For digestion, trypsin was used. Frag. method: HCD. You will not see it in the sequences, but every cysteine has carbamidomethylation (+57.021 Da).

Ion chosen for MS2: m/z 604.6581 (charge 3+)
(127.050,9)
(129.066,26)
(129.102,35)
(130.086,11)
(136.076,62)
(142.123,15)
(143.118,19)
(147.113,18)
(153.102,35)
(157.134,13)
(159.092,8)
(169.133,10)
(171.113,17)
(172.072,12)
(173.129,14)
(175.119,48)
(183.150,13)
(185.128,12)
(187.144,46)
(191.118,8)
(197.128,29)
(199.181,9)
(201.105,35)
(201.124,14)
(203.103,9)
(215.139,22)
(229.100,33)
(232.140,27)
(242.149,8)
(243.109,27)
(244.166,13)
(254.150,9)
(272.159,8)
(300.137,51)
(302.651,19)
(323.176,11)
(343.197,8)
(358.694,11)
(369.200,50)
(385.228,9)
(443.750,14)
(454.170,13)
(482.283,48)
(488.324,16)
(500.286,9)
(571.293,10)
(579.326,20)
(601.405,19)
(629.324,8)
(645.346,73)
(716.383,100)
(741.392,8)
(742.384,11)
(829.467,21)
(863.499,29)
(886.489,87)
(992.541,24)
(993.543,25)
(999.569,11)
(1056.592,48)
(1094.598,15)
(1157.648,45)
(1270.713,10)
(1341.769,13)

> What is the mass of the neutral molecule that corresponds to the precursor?
First m/z − 1.00728, then × 3: 1810.952 Da.

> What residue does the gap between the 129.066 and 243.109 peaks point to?
They sit 114.043 apart, and that matches asparagine (N) (residue mass 114.043).

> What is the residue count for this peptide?
The peptide has 18 residues.

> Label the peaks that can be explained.
175.12 (y1+ +R) | 232.14 (y2+ +G) | 369.20 (y3+ +H) | 482.28 (y4+ +L) | 645.35 (y5+ +Y) | 323.18 (y5++) | 716.38 (y6+ +A) | 358.69 (y6++) | 829.47 (y7+ +L) | 886.49 (y8+ +G) | 443.75 (y8++) | 999.57 (y9+ +L) | 500.29 (y9++) | 1056.59 (y10+ +G) | 1157.65 (y11+ +T) | 579.33 (y11++) | 1270.71 (y12+ +L) | 1341.77 (y13+ +A) | 129.07 (b2+ +AG) | 243.11 (b3+ +N) | 454.17 (b5-NH3+) | 143.12 (int(GL-CO)) | 157.13 (int(AL-CO)) | 171.11 (int(GL)) | 172.07 (int(GN)) | 185.13 (int(AL)) | 187.14 (int(LT-CO)) | 197.13 (int(LT-H2O)) | 201.11 (int(PM-CO)) | 215.14 (int(LT)) | 229.10 (int(PM)) | 242.15 (int(GLA)) | 254.15 (int(LTG-H2O)) | 272.16 (int(LTG)) | 300.14 (int(PMA)) | 343.20 (int(ALTG)) | 571.29 (int(PMALTG)) | 136.08 (Y immonium)

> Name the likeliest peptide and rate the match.
AGNPMALTGLGLAYLHGR
Confidence: confident

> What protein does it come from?
Protein sel 1 1 (EmuJ_000104800, A0A087VY66), residues 267 to 284.

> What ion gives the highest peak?
The m/z 716.383 peak is y6+, meaning the last 6 residues (AYLHGR), charge 1+.